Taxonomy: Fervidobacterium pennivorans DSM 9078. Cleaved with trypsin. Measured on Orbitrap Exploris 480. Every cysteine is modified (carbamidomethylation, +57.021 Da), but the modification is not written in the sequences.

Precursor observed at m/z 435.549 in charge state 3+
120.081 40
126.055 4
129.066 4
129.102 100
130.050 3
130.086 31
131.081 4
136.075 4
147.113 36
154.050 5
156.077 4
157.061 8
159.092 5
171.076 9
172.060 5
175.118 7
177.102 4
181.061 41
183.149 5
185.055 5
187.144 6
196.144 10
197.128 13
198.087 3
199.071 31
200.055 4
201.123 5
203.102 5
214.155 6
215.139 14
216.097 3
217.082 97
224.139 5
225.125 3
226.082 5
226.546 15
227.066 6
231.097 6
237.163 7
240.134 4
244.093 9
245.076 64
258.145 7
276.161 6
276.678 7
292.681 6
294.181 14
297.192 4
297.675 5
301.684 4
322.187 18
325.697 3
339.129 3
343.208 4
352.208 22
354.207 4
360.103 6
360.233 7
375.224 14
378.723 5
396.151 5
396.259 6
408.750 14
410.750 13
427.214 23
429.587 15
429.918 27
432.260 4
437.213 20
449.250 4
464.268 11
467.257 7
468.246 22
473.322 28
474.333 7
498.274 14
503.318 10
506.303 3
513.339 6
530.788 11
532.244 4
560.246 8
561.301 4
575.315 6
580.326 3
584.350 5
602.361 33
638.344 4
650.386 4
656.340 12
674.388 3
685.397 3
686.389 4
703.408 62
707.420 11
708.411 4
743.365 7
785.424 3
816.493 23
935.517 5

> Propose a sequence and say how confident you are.
DEDELTEIRGK
Confidence in the match: 99%

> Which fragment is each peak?
129.102 [y1-H2O+]; 130.086 [y1-NH3+]; 147.113 [y1+]; 217.082 [a2+]; 227.066 [b2-H2O+]; 237.163 [y4++]; 245.076 [b2+]; 292.681 [y5-H2O++]; 301.684 [y5++]; 343.208 [y3-NH3+]; 352.208 [y6++]; 360.103 [b3+]; 360.233 [y3+]; 408.750 [y7++]; 464.268 [y8-H2O++]; 473.322 [y4+]; 530.788 [y9++]; 584.350 [y5-H2O+]; 602.361 [y5+]; 685.397 [y6-H2O+]; 703.408 [y6+]; 816.493 [y7+]

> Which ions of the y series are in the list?
y1, y3, y4, y5, y6, y7 and y9.